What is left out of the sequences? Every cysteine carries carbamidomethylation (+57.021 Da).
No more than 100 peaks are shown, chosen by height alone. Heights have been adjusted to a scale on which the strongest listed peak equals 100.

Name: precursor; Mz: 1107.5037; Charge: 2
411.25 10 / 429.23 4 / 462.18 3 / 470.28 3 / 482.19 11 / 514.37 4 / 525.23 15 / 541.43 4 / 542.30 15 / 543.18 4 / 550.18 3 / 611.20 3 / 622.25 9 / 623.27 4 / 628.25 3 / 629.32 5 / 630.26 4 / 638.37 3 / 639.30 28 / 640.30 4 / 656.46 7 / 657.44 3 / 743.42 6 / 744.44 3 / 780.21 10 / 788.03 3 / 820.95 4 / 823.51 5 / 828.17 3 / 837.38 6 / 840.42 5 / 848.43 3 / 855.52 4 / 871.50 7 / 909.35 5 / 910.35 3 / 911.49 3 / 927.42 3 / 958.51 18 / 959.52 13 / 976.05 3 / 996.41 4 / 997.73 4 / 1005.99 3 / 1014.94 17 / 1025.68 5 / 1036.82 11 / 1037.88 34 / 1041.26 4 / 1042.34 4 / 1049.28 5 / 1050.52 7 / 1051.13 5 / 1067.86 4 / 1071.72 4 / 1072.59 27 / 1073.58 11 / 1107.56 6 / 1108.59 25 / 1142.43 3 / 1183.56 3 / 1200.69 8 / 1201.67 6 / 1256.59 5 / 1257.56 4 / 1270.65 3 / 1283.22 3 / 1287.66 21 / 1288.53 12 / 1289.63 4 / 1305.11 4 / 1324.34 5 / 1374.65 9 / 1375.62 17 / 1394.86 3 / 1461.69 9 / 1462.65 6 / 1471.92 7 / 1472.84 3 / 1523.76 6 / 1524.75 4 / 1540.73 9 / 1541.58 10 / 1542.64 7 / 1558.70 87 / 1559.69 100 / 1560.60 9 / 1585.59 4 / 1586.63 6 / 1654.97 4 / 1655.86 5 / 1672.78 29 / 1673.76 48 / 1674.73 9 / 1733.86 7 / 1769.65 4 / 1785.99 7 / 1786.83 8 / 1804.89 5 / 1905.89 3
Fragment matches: 482.19 y4 | 629.32 y5 +F | 743.42 y6 +N | 871.50 y7 +Q | 958.51 y8 +S | 1072.59 y9 +N | 1200.69 y10 +Q | 1287.66 y11 +S | 1374.65 y12 +S | 1461.69 y13 +S | 1558.70 y14 +P | 780.21 y14^2+ | 1672.78 y15 +N | 1014.94 y18^2+ +Q(deam)NI | 1050.52 y19^2+ +A | 429.23 b4 | 542.30 b5 +I | 656.46 b6 +N | 840.42 b8 +PS | 927.42 b9 +S | 1142.43 b11 +SQ | 1256.59 b12 +N | 1585.59 b15 +SQN | 1183.56 y10-NH3 | 1270.65 y11-NH3 | 1540.73 y14-H2O | 1655.86 y15-NH3 | 525.23 b5-NH3 | 638.37 b6-H2O | 639.30 b6-NH3 | 823.51 b8-NH3 | 909.35 b9-H2O | 996.41 b10-H2O | 514.37 a5 | 411.25 y3 or b4-H2O | 543.18 b5 13C | 640.30 b6-NH3 13C | 657.44 b6 13C | 744.44 y6 13C | 959.52 y8 13C | 1073.58 y9 13C | 1201.67 y10 13C | 1257.56 b12 13C | 1288.53 y11 13C | 1462.65 y13 13C | 1559.69 y14 13C
Proposed sequence: NAQ(deam)NINPSSSQNSQNFATYK
Conf.: tentative, 45%
Also possible: NAQN(deam)INPSSSQNSQNFATYK (tentative, 40%); N(deam)AQNINPSSSQNSQNFATYK (doubtful, 10%)
Source protein: Glutamate receptor 2 (Gria2, P23819) | Neutral mass: 2212.993 Da

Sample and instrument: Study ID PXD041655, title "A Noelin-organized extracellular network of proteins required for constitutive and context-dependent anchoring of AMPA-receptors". Species in the dataset: Mus musculus and Rattus norvegicus. The study asks how secreted Noelin (olfactomedin) proteins organize an extracellular network that anchors AMPA-type glutamate receptors. Solubilized brain membrane fractions from wild-type and Noelin knockout mice were affinity-purified with antibodies against Noelin-1, a His tag or the AMPA receptor subunits GluA1-4, and the co-purified proteins were identified by mass spectrometry. Sample details: method: Orbitrap Elite, nanoLC-MS/MS, CID top-10, positive; genotype: Noelin-1/2/3 triple knockout; treatment: affinity purification with anti-GluA1-4 antibody mix. Proteins were cut into peptides with trypsin. Ions fragmented via CID. Fragments were measured at unit resolution, so match them within 0.5 m/z.